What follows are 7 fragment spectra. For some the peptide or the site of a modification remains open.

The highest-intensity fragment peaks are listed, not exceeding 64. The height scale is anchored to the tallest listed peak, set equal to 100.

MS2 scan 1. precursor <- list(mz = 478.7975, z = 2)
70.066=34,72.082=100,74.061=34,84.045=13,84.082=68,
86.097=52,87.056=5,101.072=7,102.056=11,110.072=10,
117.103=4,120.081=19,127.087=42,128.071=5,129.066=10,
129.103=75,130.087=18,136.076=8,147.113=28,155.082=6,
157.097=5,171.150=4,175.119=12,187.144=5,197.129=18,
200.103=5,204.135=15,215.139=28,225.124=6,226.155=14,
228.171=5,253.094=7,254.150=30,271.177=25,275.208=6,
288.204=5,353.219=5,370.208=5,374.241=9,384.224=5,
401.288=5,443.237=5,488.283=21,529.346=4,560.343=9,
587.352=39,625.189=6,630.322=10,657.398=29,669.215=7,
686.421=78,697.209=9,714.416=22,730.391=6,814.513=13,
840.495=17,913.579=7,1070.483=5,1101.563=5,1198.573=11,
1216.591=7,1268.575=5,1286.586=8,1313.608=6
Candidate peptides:
1) VK(carb)VVNGLGK (prob. 0.55)
2) (carb)-VKVVNGLGK (prob. 0.30)
Assignments, taking the likeliest candidate:
70.066=34 [?],72.082=100 [immonium V],74.061=34 [?],84.045=13 [?],84.082=68 [immonium K-NH3],
86.097=52 [immonium L/I],87.056=5 [immonium N],101.072=7 [?],102.056=11 [?],110.072=10 [?],
117.103=4 [?],120.081=19 [?],127.087=42 [?],128.071=5 [?],129.066=10 [?],
129.103=75 [y1-H2O],130.087=18 [y1-NH3],136.076=8 [?],147.113=28 [y1],155.082=6 [?],
157.097=5 [?],171.150=4 [?],175.119=12 [?],187.144=5 [?],197.129=18 [?],
200.103=5 [?],204.135=15 [y2],215.139=28 [?],225.124=6 [?],226.155=14 [b4-H2O^2],
228.171=5 [?],253.094=7 [?],254.150=30 [b2-NH3],271.177=25 [b2],275.208=6 [?],
288.204=5 [?],353.219=5 [b3-NH3],370.208=5 [internal VVNG],374.241=9 [y4],384.224=5 [internal VNGL],
401.288=5 [?],443.237=5 [?],488.283=21 [y5],529.346=4 [?],560.343=9 [?],
587.352=39 [y6],625.189=6 [?],630.322=10 [?],657.398=29 [?],669.215=7 [?],
686.421=78 [y7],697.209=9 [?],714.416=22 [?],730.391=6 [?],814.513=13 [?],
840.495=17 [y8-NH3],913.579=7 [?],1070.483=5 [?],1101.563=5 [?],1198.573=11 [?],
1216.591=7 [?],1268.575=5 [?],1286.586=8 [?],1313.608=6 [?]

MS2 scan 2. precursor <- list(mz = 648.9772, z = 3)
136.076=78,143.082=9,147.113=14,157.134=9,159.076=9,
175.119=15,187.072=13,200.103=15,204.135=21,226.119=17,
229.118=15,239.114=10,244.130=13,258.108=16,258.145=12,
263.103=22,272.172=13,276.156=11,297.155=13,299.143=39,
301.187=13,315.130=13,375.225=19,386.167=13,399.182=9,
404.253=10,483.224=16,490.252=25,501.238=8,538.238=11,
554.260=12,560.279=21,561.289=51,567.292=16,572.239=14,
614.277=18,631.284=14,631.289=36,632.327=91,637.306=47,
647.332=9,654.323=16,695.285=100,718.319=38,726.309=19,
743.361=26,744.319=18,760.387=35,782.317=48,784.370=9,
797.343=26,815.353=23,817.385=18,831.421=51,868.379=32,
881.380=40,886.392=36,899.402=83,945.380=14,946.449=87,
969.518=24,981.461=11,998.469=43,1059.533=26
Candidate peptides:
1) AATAGEAN(deam)GAALDAQAADVEK (prob. 0.95)
Assignments:
136.076=78 [?],143.082=9 [b2],147.113=14 [y1],157.134=9 [?],159.076=9 [internal GE-CO],
175.119=15 [?],187.072=13 [internal GE],200.103=15 [internal AQ],204.135=21 [?],226.119=17 [b3-H2O],
229.118=15 [internal LD],239.114=10 [?],244.130=13 [b3],258.108=16 [internal AGE],258.145=12 [y2-H2O],
263.103=22 [?],272.172=13 [?],276.156=11 [y2],297.155=13 [b4-H2O],299.143=39 [?],
301.187=13 [?],315.130=13 [internal DAQ],375.225=19 [y3],386.167=13 [internal DAQA],399.182=9 [?],
404.253=10 [?],483.224=16 [b6-H2O],490.252=25 [y4],501.238=8 [?],538.238=11 [?],
554.260=12 [b7-H2O],560.279=21 [?],561.289=51 [y5],567.292=16 [?],572.239=14 [?],
614.277=18 [?],631.284=14 [?],631.289=36 [?],632.327=91 [y6],637.306=47 [?],
647.332=9 [?],654.323=16 [?],695.285=100 [?],718.319=38 [?],726.309=19 [b9-H2O],
743.361=26 [y7-NH3],744.319=18 [b9],760.387=35 [y7],782.317=48 [?],784.370=9 [?],
797.343=26 [b10-H2O],815.353=23 [b10],817.385=18 [?],831.421=51 [y8],868.379=32 [b11-H2O],
881.380=40 [?],886.392=36 [b11],899.402=83 [?],945.380=14 [?],946.449=87 [y9],
969.518=24 [?],981.461=11 [b12-H2O],998.469=43 [?],1059.533=26 [y10]

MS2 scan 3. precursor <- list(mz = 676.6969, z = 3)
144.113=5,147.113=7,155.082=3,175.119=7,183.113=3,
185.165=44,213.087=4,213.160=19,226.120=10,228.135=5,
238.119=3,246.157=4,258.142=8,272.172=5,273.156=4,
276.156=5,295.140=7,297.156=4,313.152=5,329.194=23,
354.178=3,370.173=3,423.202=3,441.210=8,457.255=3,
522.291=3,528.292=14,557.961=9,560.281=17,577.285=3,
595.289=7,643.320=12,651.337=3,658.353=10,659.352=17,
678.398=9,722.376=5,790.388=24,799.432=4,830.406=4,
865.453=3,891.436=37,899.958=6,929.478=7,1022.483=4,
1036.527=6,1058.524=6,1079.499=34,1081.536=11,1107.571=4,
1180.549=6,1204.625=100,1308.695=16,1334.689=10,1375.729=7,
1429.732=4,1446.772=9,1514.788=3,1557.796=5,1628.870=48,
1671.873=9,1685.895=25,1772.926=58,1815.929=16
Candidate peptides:
1) VLSGPQAKPAGDK(cam)AEFVEK (prob. 0.35)
2) VLSGPQAK(cam)PAGDKAEFVEK (prob. 0.25)
3) VLSGPQAKPAGD(cam)KAEFVEK (prob. 0.10)
Assignments, taking the likeliest candidate:
144.113=5 [?],147.113=7 [y1],155.082=3 [?],175.119=7 [?],183.113=3 [?],
185.165=44 [a2],213.087=4 [?],213.160=19 [b2],226.120=10 [?],228.135=5 [?],
238.119=3 [?],246.157=4 [?],258.142=8 [y2-H2O],272.172=5 [?],273.156=4 [?],
276.156=5 [y2],295.140=7 [?],297.156=4 [?],313.152=5 [?],329.194=23 [?],
354.178=3 [?],370.173=3 [?],423.202=3 [?],441.210=8 [?],457.255=3 [?],
522.291=3 [y4],528.292=14 [?],557.961=9 [?],560.281=17 [?],577.285=3 [?],
595.289=7 [?],643.320=12 [?],651.337=3 [y5],658.353=10 [?],659.352=17 [?],
678.398=9 [?],722.376=5 [y6],790.388=24 [?],799.432=4 [?],830.406=4 [?],
865.453=3 [?],891.436=37 [?],899.958=6 [y17-NH3^2],929.478=7 [?],1022.483=4 [?],
1036.527=6 [?],1058.524=6 [?],1079.499=34 [?],1081.536=11 [?],1107.571=4 [?],
1180.549=6 [?],1204.625=100 [?],1308.695=16 [?],1334.689=10 [?],1375.729=7 [y12],
1429.732=4 [y13-NH3],1446.772=9 [y13],1514.788=3 [?],1557.796=5 [y14-NH3],1628.870=48 [?],
1671.873=9 [y15],1685.895=25 [?],1772.926=58 [?],1815.929=16 [y17]

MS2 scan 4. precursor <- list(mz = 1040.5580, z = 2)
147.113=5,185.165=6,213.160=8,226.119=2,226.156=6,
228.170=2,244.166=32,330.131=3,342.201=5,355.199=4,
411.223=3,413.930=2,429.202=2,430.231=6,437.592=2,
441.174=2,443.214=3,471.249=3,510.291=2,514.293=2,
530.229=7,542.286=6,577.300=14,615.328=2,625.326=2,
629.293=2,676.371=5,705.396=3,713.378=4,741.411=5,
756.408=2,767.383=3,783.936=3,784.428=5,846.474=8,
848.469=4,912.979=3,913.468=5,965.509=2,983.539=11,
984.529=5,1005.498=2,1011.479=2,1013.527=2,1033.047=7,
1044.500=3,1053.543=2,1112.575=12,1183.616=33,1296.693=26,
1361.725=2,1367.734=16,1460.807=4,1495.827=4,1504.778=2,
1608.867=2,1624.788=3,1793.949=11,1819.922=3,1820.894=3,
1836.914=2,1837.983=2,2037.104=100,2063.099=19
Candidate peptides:
1) VIEEAK(carb)ALAEHGIVFGEPK (prob. 0.90)
Assignments:
147.113=5 [y1],185.165=6 [a2],213.160=8 [b2],226.119=2 [?],226.156=6 [y2-H2O],
228.170=2 [?],244.166=32 [y2],330.131=3 [internal EEA],342.201=5 [b3],355.199=4 [y3-H2O],
411.223=3 [?],413.930=2 [?],429.202=2 [?],430.231=6 [y4],437.592=2 [?],
441.174=2 [?],443.214=3 [internal IEEA],471.249=3 [b4],510.291=2 [?],514.293=2 [?],
530.229=7 [?],542.286=6 [b5],577.300=14 [y5],615.328=2 [?],625.326=2 [?],
629.293=2 [?],676.371=5 [y6],705.396=3 [?],713.378=4 [b6],741.411=5 [?],
756.408=2 [?],767.383=3 [b7-NH3],783.936=3 [?],784.428=5 [b7],846.474=8 [y8],
848.469=4 [?],912.979=3 [?],913.468=5 [?],965.509=2 [y9-H2O],983.539=11 [y9],
984.529=5 [?],1005.498=2 [?],1011.479=2 [?],1013.527=2 [?],1033.047=7 [?],
1044.500=3 [?],1053.543=2 [?],1112.575=12 [y10],1183.616=33 [y11],1296.693=26 [y12],
1361.725=2 [?],1367.734=16 [y13],1460.807=4 [?],1495.827=4 [?],1504.778=2 [?],
1608.867=2 [?],1624.788=3 [?],1793.949=11 [?],1819.922=3 [b17-NH3],1820.894=3 [?],
1836.914=2 [b17],1837.983=2 [?],2037.104=100 [?],2063.099=19 [?]

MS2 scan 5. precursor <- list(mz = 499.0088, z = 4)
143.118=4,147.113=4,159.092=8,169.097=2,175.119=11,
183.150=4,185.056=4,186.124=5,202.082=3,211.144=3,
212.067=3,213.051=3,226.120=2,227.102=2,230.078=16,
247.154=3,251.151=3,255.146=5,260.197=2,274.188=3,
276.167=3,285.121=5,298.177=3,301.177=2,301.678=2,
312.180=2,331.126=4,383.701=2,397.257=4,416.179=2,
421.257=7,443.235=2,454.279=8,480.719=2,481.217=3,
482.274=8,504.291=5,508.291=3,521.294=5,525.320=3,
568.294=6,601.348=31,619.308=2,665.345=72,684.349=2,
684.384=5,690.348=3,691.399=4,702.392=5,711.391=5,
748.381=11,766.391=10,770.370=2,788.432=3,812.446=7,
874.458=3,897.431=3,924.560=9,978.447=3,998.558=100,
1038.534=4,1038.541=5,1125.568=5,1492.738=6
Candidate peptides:
1) GKN(deam)DNKPLSPETWQHLK (prob. 0.75)
2) GKNDN(deam)KPLSPETWQHLK (prob. 0.10)
Assignments, taking the likeliest candidate:
143.118=4 [?],147.113=4 [y1],159.092=8 [immonium W],169.097=2 [b2-NH3],175.119=11 [?],
183.150=4 [?],185.056=4 [?],186.124=5 [b2],202.082=3 [?],211.144=3 [?],
212.067=3 [?],213.051=3 [?],226.120=2 [?],227.102=2 [?],230.078=16 [?],
247.154=3 [?],251.151=3 [?],255.146=5 [?],260.197=2 [y2],274.188=3 [?],
276.167=3 [?],285.121=5 [?],298.177=3 [?],301.177=2 [?],301.678=2 [?],
312.180=2 [?],331.126=4 [?],383.701=2 [?],397.257=4 [y3],416.179=2 [b4],
421.257=7 [?],443.235=2 [?],454.279=8 [?],480.719=2 [?],481.217=3 [?],
482.274=8 [?],504.291=5 [?],508.291=3 [y4-NH3],521.294=5 [?],525.320=3 [y4],
568.294=6 [?],601.348=31 [?],619.308=2 [?],665.345=72 [?],684.349=2 [?],
684.384=5 [?],690.348=3 [?],691.399=4 [?],702.392=5 [?],711.391=5 [y5],
748.381=11 [?],766.391=10 [?],770.370=2 [?],788.432=3 [?],812.446=7 [y6],
874.458=3 [?],897.431=3 [?],924.560=9 [?],978.447=3 [?],998.558=100 [?],
1038.534=4 [y8],1038.541=5 [?],1125.568=5 [y9],1492.738=6 [?]

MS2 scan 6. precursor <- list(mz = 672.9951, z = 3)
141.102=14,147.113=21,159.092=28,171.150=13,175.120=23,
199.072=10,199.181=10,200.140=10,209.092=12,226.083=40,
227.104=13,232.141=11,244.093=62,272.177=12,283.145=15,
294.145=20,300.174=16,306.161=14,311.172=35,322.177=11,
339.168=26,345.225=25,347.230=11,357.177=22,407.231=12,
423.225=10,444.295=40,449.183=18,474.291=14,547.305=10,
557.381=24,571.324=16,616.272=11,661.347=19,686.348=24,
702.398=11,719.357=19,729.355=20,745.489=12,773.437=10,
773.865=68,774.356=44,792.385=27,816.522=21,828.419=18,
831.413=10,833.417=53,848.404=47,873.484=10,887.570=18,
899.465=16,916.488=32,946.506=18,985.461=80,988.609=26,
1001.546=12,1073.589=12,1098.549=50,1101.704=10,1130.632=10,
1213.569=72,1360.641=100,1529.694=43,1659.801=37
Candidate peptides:
1) ENIIWFDLHEDEQSLK isolated at M+1 (prob. 0.99)
Assignments:
141.102=14 [?],147.113=21 [y1],159.092=28 [immonium W],171.150=13 [?],175.120=23 [?],
199.072=10 [?],199.181=10 [?],200.140=10 [?],209.092=12 [?],226.083=40 [b2-H2O],
227.104=13 [?],232.141=11 [?],244.093=62 [b2],272.177=12 [internal IW-CO],283.145=15 [?],
294.145=20 [?],300.174=16 [internal IW],306.161=14 [?],311.172=35 [?],322.177=11 [?],
339.168=26 [b3-H2O],345.225=25 [?],347.230=11 [y3],357.177=22 [b3],407.231=12 [?],
423.225=10 [?],444.295=40 [?],449.183=18 [internal WFD],474.291=14 [?],547.305=10 [?],
557.381=24 [?],571.324=16 [?],616.272=11 [?],661.347=19 [?],686.348=24 [?],
702.398=11 [?],719.357=19 [y6],729.355=20 [?],745.489=12 [?],773.437=10 [?],
773.865=68 [y12^2],774.356=44 [?],792.385=27 [?],816.522=21 [?],828.419=18 [?],
831.413=10 [?],833.417=53 [?],848.404=47 [y7],873.484=10 [?],887.570=18 [?],
899.465=16 [?],916.488=32 [?],946.506=18 [?],985.461=80 [y8],988.609=26 [?],
1001.546=12 [?],1073.589=12 [?],1098.549=50 [y9],1101.704=10 [?],1130.632=10 [?],
1213.569=72 [y10],1360.641=100 [y11],1529.694=43 [y12-NH3],1659.801=37 [y13]

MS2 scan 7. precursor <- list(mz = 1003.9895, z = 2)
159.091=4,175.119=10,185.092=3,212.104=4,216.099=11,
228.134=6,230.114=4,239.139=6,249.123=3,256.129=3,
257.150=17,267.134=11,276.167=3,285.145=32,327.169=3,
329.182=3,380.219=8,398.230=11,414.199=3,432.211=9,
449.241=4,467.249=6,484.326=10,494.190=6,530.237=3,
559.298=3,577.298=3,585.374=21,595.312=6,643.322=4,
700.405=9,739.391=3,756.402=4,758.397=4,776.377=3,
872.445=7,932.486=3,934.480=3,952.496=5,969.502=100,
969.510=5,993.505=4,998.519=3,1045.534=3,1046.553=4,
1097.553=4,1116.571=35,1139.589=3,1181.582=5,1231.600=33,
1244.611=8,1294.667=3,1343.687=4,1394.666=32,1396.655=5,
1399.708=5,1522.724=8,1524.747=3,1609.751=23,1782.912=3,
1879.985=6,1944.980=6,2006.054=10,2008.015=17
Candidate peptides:
1) (ac)-ELLSQYDFPGDDTPIVR (prob. 0.75)
Assignments:
159.091=4 [?],175.119=10 [y1],185.092=3 [?],212.104=4 [?],216.099=11 [internal SQ],
228.134=6 [?],230.114=4 [?],239.139=6 [?],249.123=3 [?],256.129=3 [?],
257.150=17 [a2],267.134=11 [b2-H2O],276.167=3 [?],285.145=32 [b2],327.169=3 [?],
329.182=3 [internal LSQ],380.219=8 [b3-H2O],398.230=11 [b3],414.199=3 [?],432.211=9 [?],
449.241=4 [?],467.249=6 [b4-H2O],484.326=10 [y4],494.190=6 [internal SQYD],530.237=3 [?],
559.298=3 [?],577.298=3 [?],585.374=21 [y5],595.312=6 [b5-H2O],643.322=4 [?],
700.405=9 [y6],739.391=3 [?],756.402=4 [?],758.397=4 [?],776.377=3 [?],
872.445=7 [y8],932.486=3 [?],934.480=3 [?],952.496=5 [?],969.502=100 [y9],
969.510=5 [?],993.505=4 [?],998.519=3 [?],1045.534=3 [?],1046.553=4 [?],
1097.553=4 [?],1116.571=35 [y10],1139.589=3 [?],1181.582=5 [?],1231.600=33 [y11],
1244.611=8 [?],1294.667=3 [?],1343.687=4 [?],1394.666=32 [y12],1396.655=5 [?],
1399.708=5 [?],1522.724=8 [y13],1524.747=3 [?],1609.751=23 [y14],1782.912=3 [?],
1879.985=6 [?],1944.980=6 [?],2006.054=10 [?],2008.015=17 [?]

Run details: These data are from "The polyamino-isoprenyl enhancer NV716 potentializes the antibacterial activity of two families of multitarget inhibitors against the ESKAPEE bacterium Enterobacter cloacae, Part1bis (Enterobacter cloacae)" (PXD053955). Sample organism: Enterobacter cloacae. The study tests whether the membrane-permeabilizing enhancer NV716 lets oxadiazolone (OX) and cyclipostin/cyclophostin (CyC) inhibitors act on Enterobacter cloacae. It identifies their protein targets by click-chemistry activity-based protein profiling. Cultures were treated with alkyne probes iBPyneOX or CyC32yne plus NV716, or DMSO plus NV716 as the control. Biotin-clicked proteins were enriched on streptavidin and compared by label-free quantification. Proteolysis was carried out with trypsin. Instrument | Q Exactive Plus. The peak lists were processed by MaxQuant, which moves fragments of known charge to their 1+ m/z.